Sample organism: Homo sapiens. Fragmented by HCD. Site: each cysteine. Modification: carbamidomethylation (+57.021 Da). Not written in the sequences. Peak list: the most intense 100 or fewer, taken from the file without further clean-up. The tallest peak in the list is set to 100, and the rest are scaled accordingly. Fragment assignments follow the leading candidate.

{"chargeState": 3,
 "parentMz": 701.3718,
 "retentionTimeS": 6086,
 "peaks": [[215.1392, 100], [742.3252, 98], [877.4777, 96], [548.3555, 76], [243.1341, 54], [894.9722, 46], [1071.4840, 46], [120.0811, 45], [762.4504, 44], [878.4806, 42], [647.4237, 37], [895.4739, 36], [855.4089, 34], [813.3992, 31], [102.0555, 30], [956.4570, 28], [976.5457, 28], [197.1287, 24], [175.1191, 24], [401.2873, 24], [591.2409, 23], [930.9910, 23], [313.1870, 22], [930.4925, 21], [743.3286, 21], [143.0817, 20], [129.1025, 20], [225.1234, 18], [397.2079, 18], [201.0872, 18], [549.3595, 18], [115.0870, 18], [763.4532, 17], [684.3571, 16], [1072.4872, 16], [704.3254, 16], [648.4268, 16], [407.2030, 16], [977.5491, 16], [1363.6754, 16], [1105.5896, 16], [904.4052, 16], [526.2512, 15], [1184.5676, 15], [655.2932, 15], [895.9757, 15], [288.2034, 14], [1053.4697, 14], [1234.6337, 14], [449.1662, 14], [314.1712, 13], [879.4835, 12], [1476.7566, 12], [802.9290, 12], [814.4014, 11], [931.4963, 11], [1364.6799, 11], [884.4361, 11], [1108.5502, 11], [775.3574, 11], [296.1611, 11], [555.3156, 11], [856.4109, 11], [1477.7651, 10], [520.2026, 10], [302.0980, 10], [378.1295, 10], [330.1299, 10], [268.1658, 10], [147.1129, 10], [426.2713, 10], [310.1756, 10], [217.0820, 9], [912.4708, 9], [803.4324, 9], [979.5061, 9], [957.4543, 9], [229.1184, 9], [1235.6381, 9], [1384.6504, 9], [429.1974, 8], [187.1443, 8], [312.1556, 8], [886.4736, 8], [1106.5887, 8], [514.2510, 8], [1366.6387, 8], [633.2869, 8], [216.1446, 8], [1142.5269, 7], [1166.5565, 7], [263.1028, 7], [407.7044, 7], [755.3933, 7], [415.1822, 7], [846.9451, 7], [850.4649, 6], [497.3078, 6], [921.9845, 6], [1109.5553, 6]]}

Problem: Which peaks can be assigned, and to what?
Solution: y1 = 175.1191, y2 = 288.2034, y3 = 401.2873, y4 = 548.3555, y5 = 647.4237, y6 = 762.4504, y7 = 877.4777, y8 = 976.5457, y9 = 1105.5896, y10 = 1234.6337, y11 = 1363.6754, y12 = 1476.7566, y13 2+ = 802.9290, y15 2+ = 894.9722, y16 2+ = 930.4925, b2 = 243.1341, b3 = 314.1712, y16-NH3 2+ = 921.9845, b2-H2O = 225.1234, b3-H2O = 296.1611, b8-H2O = 850.4649, b9-H2O = 979.5061, b10-H2O = 1108.5502, a1 = 102.0555, a2 = 215.1392, internal EV = 229.1184, internal PSK = 313.1870, internal VDD = 330.1299, internal PSKL = 426.2713, internal VDDV = 429.1974, internal PSKLE = 555.3156, internal PSKLEE = 684.3571, imm(F) = 120.0811, a2 13C = 216.1446, y4 13C = 549.3595, y5 13C = 648.4268, y6 13C = 763.4532, y13 2+ 13C = 803.4324, y7 13C = 878.4806, y7 13C2 = 879.4835, y15 2+ 13C = 895.4739, y15 2+ 13C2 = 895.9757, y16 2+ 13C = 930.9910, y16 2+ 13C2 = 931.4963, y8 13C = 977.5491, y9 13C = 1106.5887, b10-H2O 13C = 1109.5553, y10 13C = 1235.6381, y11 13C = 1364.6799, y12 13C = 1477.7651

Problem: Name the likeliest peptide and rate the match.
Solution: ELAPSKLEEEVDDVFLIR
How sure: 99%

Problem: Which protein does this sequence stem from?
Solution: G-rich sequence factor 1 (GRSF1, Q12849), residues 136 to 153.

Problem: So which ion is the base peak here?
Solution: m/z 215.1392 corresponds to a2, i.e. the first 2 residues (EL), charge 1+, minus CO.